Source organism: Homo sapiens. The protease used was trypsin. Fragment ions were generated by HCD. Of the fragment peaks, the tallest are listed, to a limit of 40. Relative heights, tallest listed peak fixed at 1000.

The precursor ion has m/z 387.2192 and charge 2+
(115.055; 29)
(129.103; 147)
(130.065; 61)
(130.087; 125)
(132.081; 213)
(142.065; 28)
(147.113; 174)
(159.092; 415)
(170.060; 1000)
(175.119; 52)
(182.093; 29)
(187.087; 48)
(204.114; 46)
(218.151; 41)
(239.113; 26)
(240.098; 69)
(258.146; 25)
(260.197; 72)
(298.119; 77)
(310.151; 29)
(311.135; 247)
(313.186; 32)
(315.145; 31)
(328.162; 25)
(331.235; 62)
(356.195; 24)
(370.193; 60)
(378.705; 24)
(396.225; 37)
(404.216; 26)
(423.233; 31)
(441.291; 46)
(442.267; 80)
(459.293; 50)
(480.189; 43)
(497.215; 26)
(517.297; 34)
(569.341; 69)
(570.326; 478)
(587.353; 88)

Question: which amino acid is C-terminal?
K (lysine).

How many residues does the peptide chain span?
6 residues long.

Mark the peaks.
129.103 = y1-H2O | 130.087 = y1-NH3 | 147.113 = y1 | 159.092 = imm. W | 260.197 = y2 | 298.119 = b2-NH3 | 313.186 = internal QAL | 315.145 = b2 | 328.162 = internal QQA | 331.235 = y3 | 378.705 = parent-NH3++ | 442.267 = y4-NH3 | 459.293 = y4 | 497.215 = b4-NH3 | 570.326 = y5-NH3 | 587.353 = y5

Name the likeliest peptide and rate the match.
  WQQALK (almost certain)